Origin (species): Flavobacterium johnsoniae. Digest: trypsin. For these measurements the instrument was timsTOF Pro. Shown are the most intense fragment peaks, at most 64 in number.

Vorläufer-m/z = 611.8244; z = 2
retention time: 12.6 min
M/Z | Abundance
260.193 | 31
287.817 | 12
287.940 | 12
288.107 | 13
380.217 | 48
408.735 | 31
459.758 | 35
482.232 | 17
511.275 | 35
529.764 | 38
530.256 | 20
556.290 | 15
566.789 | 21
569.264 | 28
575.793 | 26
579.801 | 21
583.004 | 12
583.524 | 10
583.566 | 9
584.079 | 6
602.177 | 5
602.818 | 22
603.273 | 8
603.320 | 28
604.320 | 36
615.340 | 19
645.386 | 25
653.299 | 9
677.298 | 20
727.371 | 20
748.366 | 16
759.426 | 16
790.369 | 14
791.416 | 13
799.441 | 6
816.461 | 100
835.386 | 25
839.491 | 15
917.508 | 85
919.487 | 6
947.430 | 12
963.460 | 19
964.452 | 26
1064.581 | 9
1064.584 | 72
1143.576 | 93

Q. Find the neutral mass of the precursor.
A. It comes to 1221.634 Da, via (m/z − 1.00728) × 2.

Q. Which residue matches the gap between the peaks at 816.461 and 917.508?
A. Gap of 101.047 observed, consistent with residue mass 101.048 for threonine (T).

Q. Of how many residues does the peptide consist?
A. 11 residues.

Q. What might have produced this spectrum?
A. GTFTGNKEQLK
Estimated probability: 99%

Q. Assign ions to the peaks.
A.
- y2, 260.19
- y5, 645.39
- y6, 759.43
- y6 2+, 380.22
- y7, 816.46
- y7 2+, 408.74
- y8, 917.51
- y9, 1064.58
- b8, 835.39
- b9, 963.46
- b9 2+, 482.23
- y7-NH3, 799.44
- b10-H2O 2+, 529.76
- b10-NH3 2+, 530.26
- precursor-H2O 2+, 602.82
- precursor-NH3 2+, 603.32